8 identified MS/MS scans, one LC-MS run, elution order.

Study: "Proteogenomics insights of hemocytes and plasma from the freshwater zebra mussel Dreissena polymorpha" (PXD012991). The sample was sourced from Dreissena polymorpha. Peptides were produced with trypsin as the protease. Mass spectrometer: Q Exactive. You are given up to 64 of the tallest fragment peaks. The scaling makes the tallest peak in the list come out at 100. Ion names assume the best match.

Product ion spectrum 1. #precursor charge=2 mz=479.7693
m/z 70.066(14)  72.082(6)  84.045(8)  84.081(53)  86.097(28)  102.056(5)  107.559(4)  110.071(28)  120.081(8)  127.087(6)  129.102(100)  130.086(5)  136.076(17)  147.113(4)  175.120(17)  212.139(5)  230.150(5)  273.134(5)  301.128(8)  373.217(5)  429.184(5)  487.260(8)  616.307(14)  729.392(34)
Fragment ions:
y(1)+ +R: 175.120
y(3)+ +PT: 373.217
y(4)+ +N: 487.260
y(5)+ +E: 616.307
y(6)+ +L: 729.392
b(2)+ +TK: 230.150
b(2)-H2O+: 212.139
imm P: 70.066
imm E-H2O: 84.045
imm K-NH3: 84.081
imm L/I: 86.097
imm E: 102.056
Match: TKLENPTR (prob. 99%)
Monoisotopic mass: 957.5243 Da | Cleavages seen: 5 of 7 | Organism: Dreissena polymorpha | Order not shown by the fragments: T1-K2, P6-T7

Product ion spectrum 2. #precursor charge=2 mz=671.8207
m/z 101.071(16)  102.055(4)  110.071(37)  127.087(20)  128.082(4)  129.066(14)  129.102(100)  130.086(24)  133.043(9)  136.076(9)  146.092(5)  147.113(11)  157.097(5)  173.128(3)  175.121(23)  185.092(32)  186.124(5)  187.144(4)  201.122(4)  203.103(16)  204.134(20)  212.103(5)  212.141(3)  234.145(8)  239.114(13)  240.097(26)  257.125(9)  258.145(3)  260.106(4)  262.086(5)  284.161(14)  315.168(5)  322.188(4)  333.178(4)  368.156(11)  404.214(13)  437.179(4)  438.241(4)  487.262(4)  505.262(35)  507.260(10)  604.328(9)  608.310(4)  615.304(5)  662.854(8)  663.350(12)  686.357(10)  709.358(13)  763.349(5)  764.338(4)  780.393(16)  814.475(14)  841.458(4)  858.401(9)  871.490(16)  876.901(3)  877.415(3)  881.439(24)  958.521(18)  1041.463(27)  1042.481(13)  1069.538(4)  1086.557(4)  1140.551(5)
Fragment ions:
y(1)+ +K: 147.113
y(2)+ +S: 234.145
y(4)+ +C(cam)I: 507.260
y(5)+ +T: 608.310
y(6)+ +T: 709.358
y(7)+ +A: 780.393
y(8)+ +T: 881.439
y(9)+ +C(cam): 1041.463
y(10)+ +V: 1140.551
b(2)+ +TT: 203.103
y(1)-H2O+: 129.102
y(1)-NH3+: 130.086
b(2)-H2O+: 185.092
b(3)-H2O+: 284.161
imm C(cam): 133.043
Match: TTVC(cam)TATTC(cam)ISK (prob. 99%)
Monoisotopic mass: 1341.6268 Da | Cleavages seen: 9 of 11 | Organism: Dreissena polymorpha | Order not shown by the fragments: C9-I10

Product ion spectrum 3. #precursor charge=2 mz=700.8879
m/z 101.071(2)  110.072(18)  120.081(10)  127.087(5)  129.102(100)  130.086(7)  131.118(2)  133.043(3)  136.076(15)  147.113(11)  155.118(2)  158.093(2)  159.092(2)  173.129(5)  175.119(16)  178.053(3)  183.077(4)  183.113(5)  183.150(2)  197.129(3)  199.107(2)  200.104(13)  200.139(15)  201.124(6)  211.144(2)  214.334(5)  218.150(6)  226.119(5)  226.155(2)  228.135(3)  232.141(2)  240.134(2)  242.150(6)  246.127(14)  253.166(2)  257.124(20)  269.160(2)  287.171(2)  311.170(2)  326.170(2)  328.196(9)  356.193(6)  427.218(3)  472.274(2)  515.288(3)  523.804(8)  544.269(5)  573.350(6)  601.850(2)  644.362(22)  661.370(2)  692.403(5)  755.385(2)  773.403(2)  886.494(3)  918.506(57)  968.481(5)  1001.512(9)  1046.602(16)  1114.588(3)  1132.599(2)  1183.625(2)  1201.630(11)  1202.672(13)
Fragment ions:
y(1)+ +K: 147.113
y(2)+ +A: 218.150
y(6)+: 644.362
y(7)+ +E: 773.403
y(8)+ +L: 886.494
y(9)+ +D: 1001.512
y(10)+ +I: 1114.588
y(11)+ +S: 1201.630
b(2)+ +AK: 200.139
b(3)+ +S: 287.171
b(5)+ +ID: 515.288
b(11)+: 1183.625
y(1)-H2O+: 129.102
y(1)-NH3+: 130.086
y(2)-NH3+: 201.124
y(7)-H2O+: 755.385
b(2)-NH3+: 183.113
b(3)-H2O+: 269.160
internal LEPS: 427.218
Match: AKSIDLEPSLEAK (prob. 99%)
Monoisotopic mass: 1399.7559 Da | Cleavages seen: 8 of 12 | Order not shown by the fragments: A1-K2, P8-E11

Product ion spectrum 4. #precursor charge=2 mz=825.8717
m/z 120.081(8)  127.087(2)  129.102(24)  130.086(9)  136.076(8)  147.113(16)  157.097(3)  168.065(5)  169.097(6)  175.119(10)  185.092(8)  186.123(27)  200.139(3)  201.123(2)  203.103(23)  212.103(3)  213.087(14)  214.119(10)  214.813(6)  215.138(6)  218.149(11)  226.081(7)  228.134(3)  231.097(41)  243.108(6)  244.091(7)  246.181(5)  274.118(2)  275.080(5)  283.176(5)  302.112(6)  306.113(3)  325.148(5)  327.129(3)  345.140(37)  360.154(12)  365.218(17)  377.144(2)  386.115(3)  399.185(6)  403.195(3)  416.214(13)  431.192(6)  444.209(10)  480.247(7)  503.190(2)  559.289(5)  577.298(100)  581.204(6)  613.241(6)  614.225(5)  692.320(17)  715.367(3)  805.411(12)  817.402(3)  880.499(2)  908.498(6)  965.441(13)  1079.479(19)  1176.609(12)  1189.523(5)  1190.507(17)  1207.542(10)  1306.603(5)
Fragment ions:
y(1)+ +K: 147.113
y(2)+ +A: 218.149
y(3)+ +F: 365.218
y(4)+ +D: 480.247
y(5)+ +P: 577.298
y(6)+ +D: 692.320
y(7)+ +L: 805.411
y(8)+ +C(cam): 965.441
y(9)+ +N: 1079.479
y(10)+ +Q: 1207.542
y(11)+ +V: 1306.603
b(2)+ +TE: 231.097
b(3)+ +N: 345.140
b(4)+ +V: 444.209
y(1)-H2O+: 129.102
y(1)-NH3+: 130.086
y(2)-H2O+: 200.139
y(2)-NH3+: 201.123
y(5)-H2O+: 559.289
y(10)-H2O+: 1189.523
y(10)-NH3+: 1190.507
b(2)-H2O+: 213.087
b(3)-H2O+: 327.129
a(2)+: 203.103
a(4)+: 416.214
internal NV-CO: 186.123
internal NV: 214.119
internal EN-H2O: 226.081
internal VQ: 228.134
internal QN: 243.108
internal EN: 244.091
internal NC(cam): 275.080
internal PDF: 360.154
internal PDFA: 431.192
internal NC(cam)LD: 503.190
imm F: 120.081
Match: TENVQNC(cam)LDPDFAK (prob. 99%)
Monoisotopic mass: 1649.7355 Da | Cleavages seen: 12 of 13 | Organism: Dreissena polymorpha | Order not shown by the fragments: T1-E2

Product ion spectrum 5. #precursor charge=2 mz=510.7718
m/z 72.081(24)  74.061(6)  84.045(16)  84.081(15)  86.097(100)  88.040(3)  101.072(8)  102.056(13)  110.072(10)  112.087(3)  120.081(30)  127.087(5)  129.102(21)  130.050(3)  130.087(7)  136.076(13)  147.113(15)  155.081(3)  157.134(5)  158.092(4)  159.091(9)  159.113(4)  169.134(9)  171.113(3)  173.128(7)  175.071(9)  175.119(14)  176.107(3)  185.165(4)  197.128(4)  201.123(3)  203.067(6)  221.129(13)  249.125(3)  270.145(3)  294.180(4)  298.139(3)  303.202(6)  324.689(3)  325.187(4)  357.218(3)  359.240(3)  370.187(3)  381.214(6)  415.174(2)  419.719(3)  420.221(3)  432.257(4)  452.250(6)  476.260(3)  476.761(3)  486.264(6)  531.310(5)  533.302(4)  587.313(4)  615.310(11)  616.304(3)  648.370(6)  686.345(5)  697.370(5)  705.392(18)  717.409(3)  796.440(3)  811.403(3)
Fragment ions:
y(1)+ +K: 147.113
y(2)+ +F: 294.180
y(3)+ +S: 381.214
y(4)+ +A: 452.250
y(6)+ +PV: 648.370
y(6)++: 324.689
y(7)+ +G: 705.392
b(2)+ +DS: 203.067
y(1)-H2O+: 129.102
y(1)-NH3+: 130.087
y(5)-H2O+: 533.302
b(3)-H2O+: 298.139
a(1)+: 88.040
a(2)+: 175.071
internal GP-CO: 127.087
internal GP: 155.081
internal PV-CO: 169.134
internal IG: 171.113
internal SI-CO: 173.128
internal PV: 197.128
internal SI: 201.123
internal GPVA: 325.187
imm V: 72.081
imm K-NH3: 84.081
imm L/I: 86.097
imm F: 120.081
Match: DSIGPVASFK (prob. 99%)
Monoisotopic mass: 1019.5288 Da | Cleavages seen: 7 of 9 | Organism: Dreissena polymorpha | Order not shown by the fragments: D1-S2, P5-V6

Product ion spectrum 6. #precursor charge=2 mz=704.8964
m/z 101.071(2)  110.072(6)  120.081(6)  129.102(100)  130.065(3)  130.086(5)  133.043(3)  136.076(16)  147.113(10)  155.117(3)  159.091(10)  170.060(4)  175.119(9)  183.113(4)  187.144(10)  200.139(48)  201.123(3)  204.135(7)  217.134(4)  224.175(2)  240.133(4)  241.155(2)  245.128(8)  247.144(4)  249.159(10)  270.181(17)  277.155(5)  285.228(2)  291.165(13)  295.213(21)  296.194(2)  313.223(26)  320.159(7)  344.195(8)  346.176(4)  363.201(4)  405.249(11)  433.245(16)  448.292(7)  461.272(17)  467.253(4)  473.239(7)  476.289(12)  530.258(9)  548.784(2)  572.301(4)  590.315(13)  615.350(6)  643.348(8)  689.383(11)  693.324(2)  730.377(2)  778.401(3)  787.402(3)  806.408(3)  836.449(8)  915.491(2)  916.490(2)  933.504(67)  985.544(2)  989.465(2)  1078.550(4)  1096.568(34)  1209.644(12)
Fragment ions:
y(1)+ +K: 147.113
y(2)+ +G: 204.135
y(3)+ +S: 291.165
y(5)+ +GI: 461.272
y(6)+ +E: 590.315
y(7)+ +V: 689.383
y(8)+ +F: 836.449
y(9)+ +P: 933.504
y(9)++: 467.253
y(10)+ +Y: 1096.568
y(10)++: 548.784
y(11)+ +I: 1209.644
b(2)+ +AK: 200.139
b(3)+ +I: 313.223
b(4)+ +Y: 476.289
y(1)-H2O+: 129.102
y(1)-NH3+: 130.086
y(6)-H2O+: 572.301
y(9)-H2O+: 915.491
y(10)-H2O+: 1078.550
b(2)-NH3+: 183.113
b(3)-H2O+: 295.213
b(3)-NH3+: 296.194
a(3)+: 285.228
a(4)+: 448.292
internal IS: 201.123
internal PF-CO: 217.134
internal PF: 245.128
internal FV: 247.144
internal IY-CO: 249.159
internal IY: 277.155
internal PFV: 344.195
internal KIY: 405.249
internal PFVE: 473.239
internal PFVEG: 530.258
internal PFVEGI: 643.348
imm F: 120.081
imm Y: 136.076
y(9)-H2O+ iso1: 916.490
Match: AKIYPFVEGISGK (prob. 99%)
Monoisotopic mass: 1407.7762 Da | Cleavages seen: 10 of 12 | Organism: Dreissena polymorpha | Order not shown by the fragments: A1-K2, G9-I10

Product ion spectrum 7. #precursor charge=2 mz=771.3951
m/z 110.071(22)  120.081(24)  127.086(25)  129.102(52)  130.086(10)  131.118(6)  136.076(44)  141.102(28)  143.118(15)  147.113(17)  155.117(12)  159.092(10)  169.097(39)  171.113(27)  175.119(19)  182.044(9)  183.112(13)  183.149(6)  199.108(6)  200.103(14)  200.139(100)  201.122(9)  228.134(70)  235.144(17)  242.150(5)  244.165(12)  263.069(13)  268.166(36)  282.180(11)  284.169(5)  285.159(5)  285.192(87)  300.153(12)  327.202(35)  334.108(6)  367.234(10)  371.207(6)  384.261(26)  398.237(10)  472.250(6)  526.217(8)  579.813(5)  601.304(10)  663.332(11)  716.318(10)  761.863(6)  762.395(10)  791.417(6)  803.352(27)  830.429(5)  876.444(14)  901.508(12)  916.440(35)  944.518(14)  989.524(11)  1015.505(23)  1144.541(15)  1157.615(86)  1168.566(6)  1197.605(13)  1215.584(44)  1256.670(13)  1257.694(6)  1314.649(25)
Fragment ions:
y(1)+ +K: 147.113
y(2)+ +H: 284.169
y(3)+ +S: 371.207
y(4)+ +T: 472.250
y(6)+ +DE: 716.318
y(7)+ +S: 803.352
y(8)+ +L: 916.440
y(9)+ +V: 1015.505
y(10)+ +E: 1144.541
y(11)+ +A: 1215.584
y(12)+ +V: 1314.649
b(2)+ +NI: 228.134
b(3)+ +V: 327.202
b(4)+ +A: 398.237
y(1)-H2O+: 129.102
y(1)-NH3+: 130.086
a(2)+: 200.139
precursor-H2O++: 762.395
internal VAE: 300.153
imm H: 110.071
Match: NIVAEVLSDETSHK (prob. 99%)
Monoisotopic mass: 1540.7733 Da | Cleavages seen: 11 of 13 | Organism: Dreissena polymorpha | Order not shown by the fragments: N1-I2, D9-E10

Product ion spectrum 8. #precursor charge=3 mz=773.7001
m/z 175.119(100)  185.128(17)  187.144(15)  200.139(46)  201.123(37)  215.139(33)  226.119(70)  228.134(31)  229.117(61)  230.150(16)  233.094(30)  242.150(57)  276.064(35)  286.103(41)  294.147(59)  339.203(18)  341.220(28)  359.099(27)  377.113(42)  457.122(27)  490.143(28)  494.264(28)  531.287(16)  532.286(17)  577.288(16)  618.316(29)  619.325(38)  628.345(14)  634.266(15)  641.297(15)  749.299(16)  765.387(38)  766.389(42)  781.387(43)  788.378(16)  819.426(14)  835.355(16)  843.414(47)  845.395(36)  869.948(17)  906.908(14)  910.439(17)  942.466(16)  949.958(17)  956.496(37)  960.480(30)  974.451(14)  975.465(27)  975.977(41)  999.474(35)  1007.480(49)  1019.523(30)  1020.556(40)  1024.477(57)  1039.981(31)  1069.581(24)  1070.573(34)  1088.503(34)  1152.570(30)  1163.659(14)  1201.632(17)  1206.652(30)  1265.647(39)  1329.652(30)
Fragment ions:
y(2)+ +M(ox)K: 294.147
y(4)+ +SL: 494.264
y(5)+ +M(ox): 641.297
y(6)+ +F: 788.378
y(7)+ +G: 845.395
y(8)+ +E: 974.451
y(11)+ +LKN: 1329.652
b(3)+ +GAI: 242.150
b(7)+: 749.299
y(2)-CH4SO+: 230.150
y(7)-CH4SO+: 781.387
y(8)-CH4SO+: 910.439
y(9)-CH4SO+: 1024.477
y(10)-CH4SO+: 1152.570
Match: GAIDC(cam)TMQILKNEGFM(ox)SLM(ox)K (prob. 90%)
Monoisotopic mass: 2318.0779 Da | Cleavages seen: 9 of 19 | Organism: Dreissena polymorpha | Order not shown by the fragments: G1-I3, D4-M7, Q8-I9, L10-N12, S17-L18, M19-K20